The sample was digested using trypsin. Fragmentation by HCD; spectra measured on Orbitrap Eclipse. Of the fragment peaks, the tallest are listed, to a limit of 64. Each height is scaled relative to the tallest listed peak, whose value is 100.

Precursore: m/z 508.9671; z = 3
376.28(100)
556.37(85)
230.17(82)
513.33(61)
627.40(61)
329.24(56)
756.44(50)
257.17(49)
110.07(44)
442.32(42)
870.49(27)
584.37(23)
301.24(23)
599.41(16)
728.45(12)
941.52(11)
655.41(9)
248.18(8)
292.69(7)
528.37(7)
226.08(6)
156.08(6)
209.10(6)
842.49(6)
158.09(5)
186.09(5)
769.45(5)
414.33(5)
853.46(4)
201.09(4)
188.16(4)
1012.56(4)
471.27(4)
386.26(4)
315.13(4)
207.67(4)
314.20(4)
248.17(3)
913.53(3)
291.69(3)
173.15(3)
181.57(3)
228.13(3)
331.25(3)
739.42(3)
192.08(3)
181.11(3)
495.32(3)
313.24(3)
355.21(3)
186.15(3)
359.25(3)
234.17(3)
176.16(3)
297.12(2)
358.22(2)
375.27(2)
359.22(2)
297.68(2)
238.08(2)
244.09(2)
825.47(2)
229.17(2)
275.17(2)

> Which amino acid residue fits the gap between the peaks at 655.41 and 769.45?
The match is asparagine (N): gap 114.04, residue mass 114.04.

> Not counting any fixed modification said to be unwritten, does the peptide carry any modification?
Yes, this peptide carries a TMT 6/10/11-plex tag on the N-terminus and a TMT 6/10/11-plex tag on K10.

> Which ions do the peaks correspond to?
immonium H = 110.07, int NA-CO = 158.09, int AH-CO = 181.11, int NA = 186.09, int AE = 201.09, int AH = 209.10, int EN-H2O = 226.08, int IN = 228.13, tag ion = 230.17, int EN = 244.09, y2++ = 257.17, y3++ = 292.69, int NAE-H2O = 297.12, a1+ = 301.24, int NAE = 315.13, b1+ = 329.24, y1-NH3+ = 359.25, y1+ = 376.28, a2+ = 414.33, b2+ = 442.32, y2-H2O+ = 495.32, y2+ = 513.33, a3+ = 528.37, b3+ = 556.37, y3+ = 584.37, a4+ = 599.41, b4+ = 627.40, y4+ = 655.41, a5+ = 728.45, b5-NH3+ = 739.42, b5+ = 756.44, y5+ = 769.45, a6+ = 842.49, b6-NH3+ = 853.46, b6+ = 870.49, a7+ = 913.53, b7+ = 941.52, b8+ = 1012.56

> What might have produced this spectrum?
(+229.16)-VINAENAAHK(+229.16) (almost certain)

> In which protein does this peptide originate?
Signal-induced proliferation-associated 1-like protein 1 (Sipa1l1, Q8C0T5), residues 788 to 797 (other genes whose proteins hold it: 2).

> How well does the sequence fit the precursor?
With a calculated m/z of 508.9681, the error comes to -2.0 ppm.

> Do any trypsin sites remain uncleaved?
No missed cleavages.

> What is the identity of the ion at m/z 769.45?
m/z 769.45: y5+, the last 5 residues (NAAHK), charge 1+.